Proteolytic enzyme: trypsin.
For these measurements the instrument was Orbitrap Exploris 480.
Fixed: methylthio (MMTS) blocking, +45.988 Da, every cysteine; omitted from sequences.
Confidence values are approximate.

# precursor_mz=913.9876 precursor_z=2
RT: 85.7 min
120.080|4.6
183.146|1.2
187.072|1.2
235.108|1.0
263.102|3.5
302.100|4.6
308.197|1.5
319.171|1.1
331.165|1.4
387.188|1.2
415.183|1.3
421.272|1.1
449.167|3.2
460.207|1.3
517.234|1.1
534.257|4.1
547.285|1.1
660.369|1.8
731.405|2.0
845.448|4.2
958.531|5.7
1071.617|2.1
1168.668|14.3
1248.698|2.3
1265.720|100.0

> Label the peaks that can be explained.
y3 = 319.171 | y5 = 547.285 | y6 = 660.369 | y7 = 731.405 | y8 = 845.448 | y9 = 958.531 | y10 = 1071.617 | y11 = 1168.668 | y12 = 1265.720 | b2 = 263.102 | b4 = 449.167 | y12-NH3 = 1248.698 | a2 = 235.108 | int(EG) = 187.072 | int(DEG) = 302.100 | int(LPP) = 308.197 | int(DEGL) = 415.183 | imm. F = 120.080

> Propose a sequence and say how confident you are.
FDEGLPPILNALEVSGR
Confidence: 0.99
Close rivals: n/a

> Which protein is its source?
ATP synthase subunit beta (EOD39_2400, A0A444U1K2, Acipenser ruthenus), residues 68 to 84 (other genes whose proteins hold it: 3).

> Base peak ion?
m/z 1265.720 is labelled y12, which refers to the last 12 residues (PPILNALEVSGR), charge 1+.

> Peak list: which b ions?
b2 and b4.